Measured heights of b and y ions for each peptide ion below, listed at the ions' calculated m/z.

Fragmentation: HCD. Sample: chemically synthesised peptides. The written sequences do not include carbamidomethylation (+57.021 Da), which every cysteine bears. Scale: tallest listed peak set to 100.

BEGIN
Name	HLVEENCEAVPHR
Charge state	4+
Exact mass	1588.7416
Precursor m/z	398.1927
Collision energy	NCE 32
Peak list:
175.119;28% [y1]  205.119;24% [y3++]  251.150;42% [b2]  254.653;4% [y4++]  312.178;12% [y2]
350.219;23% [b3]  409.231;100% [y3]  479.261;13% [b4]  508.299;10% [y4]  579.336;15% [y5]
608.304;3% [b5]  708.379;5% [y6]
END

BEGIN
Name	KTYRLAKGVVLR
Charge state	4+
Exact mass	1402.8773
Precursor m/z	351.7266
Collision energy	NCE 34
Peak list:
175.119;60% [y1]  194.139;3% [y3++]  243.674;1% [y4++]  272.184;2% [y5++]  275.161;1% [b4++]
288.203;80% [y2]  367.221;4% [b6++]  387.271;100% [y3]  392.252;2% [y10+++]  425.935;9% [y11+++]
431.269;55% [b7++]  459.780;4% [b8++]  486.340;15% [y4]  506.343;4% [y9++]  509.314;1% [b9++]
543.361;55% [y5]  549.314;1% [b4]  587.875;8% [y10++]  662.398;1% [b5]  671.456;4% [y6]
733.436;17% [b6]  742.493;2% [y7]  855.577;1% [y8]  861.531;3% [b7]  918.552;1% [b8]
END

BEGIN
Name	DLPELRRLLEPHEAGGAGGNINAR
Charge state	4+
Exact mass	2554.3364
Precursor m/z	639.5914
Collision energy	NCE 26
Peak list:
175.119;18% [y1]  229.118;100% [b2]  360.199;12% [y3]  473.283;8% [y4]  479.247;4% [y11++]
490.612;9% [b12+++]  533.626;31% [b13+++]  557.306;48% [b14+++]  576.313;22% [b15+++]  587.326;7% [y5]
595.320;33% [b16+++]  618.359;33% [b10++]  618.999;42% [b17+++]  638.006;16% [b18+++]  644.347;13% [y6]
657.013;10% [b19+++]  660.824;22% [y14++]  695.027;7% [b20+++]  701.369;32% [y7]  735.415;24% [b12++]
770.737;11% [b22+++]  772.406;8% [y8]  776.416;15% [y22+++]  794.416;8% [b23+++]  835.455;10% [b14++]
886.449;20% [y10]  957.486;8% [y11]
END

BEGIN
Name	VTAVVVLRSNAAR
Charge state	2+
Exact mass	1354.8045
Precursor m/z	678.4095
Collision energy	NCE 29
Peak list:
175.119;100% [y1]  201.123;21% [b2]  272.160;23% [b3]  371.229;40% [b4]  470.297;31% [b5]
518.268;31% [y5]  569.366;6% [b6]  628.875;9% [y12++]  838.551;13% [b8]  1110.663;10% [b11]
1181.700;50% [b12]
END

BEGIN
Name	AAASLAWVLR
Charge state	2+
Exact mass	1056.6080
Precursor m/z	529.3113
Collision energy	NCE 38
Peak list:
143.081;67% [b2]  175.119;33% [y1]  214.119;17% [b3]  288.203;16% [y2]  301.151;8% [b4]
322.698;1% [y5++]  387.271;18% [y3]  414.235;3% [b5]  485.272;1% [b6]  573.351;64% [y4]
644.388;100% [y5]  757.472;33% [y6]  844.504;49% [y7]  915.541;37% [y8]  986.578;3% [y9]
END

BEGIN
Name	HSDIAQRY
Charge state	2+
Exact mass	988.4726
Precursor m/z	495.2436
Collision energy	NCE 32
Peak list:
182.081;3% [y1]  225.098;31% [b2]  338.182;3% [y2]  340.125;10% [b3]  404.707;22% [b7++]
453.209;4% [b4]  466.241;4% [y3]  524.246;5% [b5]  537.278;16% [y4]  650.362;39% [y5]
652.305;2% [b6]  765.389;48% [y6]  852.421;100% [y7]
END

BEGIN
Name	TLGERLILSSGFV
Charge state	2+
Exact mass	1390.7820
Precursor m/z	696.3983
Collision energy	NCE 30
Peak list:
118.086;12% [y1]  215.139;19% [b2]  265.155;32% [y2]  322.176;6% [y3]  409.208;5% [y4]
448.782;3% [b8++]  492.298;3% [b9++]  496.240;6% [y5]  557.304;4% [b5]  564.325;5% [b11++]
609.324;5% [y6]  670.388;6% [b6]  783.472;31% [b7]  896.556;42% [b8]  983.588;19% [b9]
1070.620;18% [b10]  1127.642;100% [b11]  1177.658;20% [y11]  1274.710;16% [b12]
END

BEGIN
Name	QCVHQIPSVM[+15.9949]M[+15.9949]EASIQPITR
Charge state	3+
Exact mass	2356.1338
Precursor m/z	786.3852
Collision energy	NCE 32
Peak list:
175.119;29% [y1]  276.167;9% [y2]  486.303;89% [y4]  525.224;7% [b4]  614.362;46% [y5]
653.282;28% [b5]  727.446;22% [y6]  766.366;80% [b6]  796.395;10% [y14++]  814.478;100% [y7]
885.515;95% [y8]  1014.558;46% [y9]  1049.520;9% [b9]  1161.593;9% [y10]
END

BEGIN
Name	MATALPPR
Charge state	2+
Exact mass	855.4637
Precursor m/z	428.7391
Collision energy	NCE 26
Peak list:
175.119;8% [y1]  203.085;27% [b2]  241.658;6% [y4++]  272.172;3% [y2]  304.133;10% [b3]
327.700;3% [y6++]  369.224;100% [y3]  375.170;10% [b4]  482.309;41% [y4]  488.254;2% [b5]
553.346;33% [y5]  654.393;70% [y6]  725.430;23% [y7]
END

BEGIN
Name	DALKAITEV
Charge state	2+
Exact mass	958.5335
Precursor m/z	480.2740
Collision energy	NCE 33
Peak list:
118.086;100% [y1]  187.071;37% [b2]  247.129;5% [y2]  300.155;17% [b3]  348.177;5% [y3]
428.250;12% [b4]  499.287;52% [b5]  612.372;29% [b6]  660.393;13% [y6]  713.419;12% [b7]
773.477;11% [y7]  842.462;10% [b8]
END

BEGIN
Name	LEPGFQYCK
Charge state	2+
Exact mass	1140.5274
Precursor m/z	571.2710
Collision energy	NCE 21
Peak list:
147.113;1% [y1]  243.134;17% [b2]  307.143;1% [y2]  373.171;1% [y5++]  397.208;1% [b4]
450.208;100% [y7++]  470.207;1% [y3]  514.729;1% [y8++]  544.277;1% [b5]  598.265;1% [y4]
672.335;1% [b6]  745.334;1% [y5]  802.355;1% [y6]  835.398;1% [b7]  899.408;30% [y7]
995.429;1% [b8]  1028.451;1% [y8]
END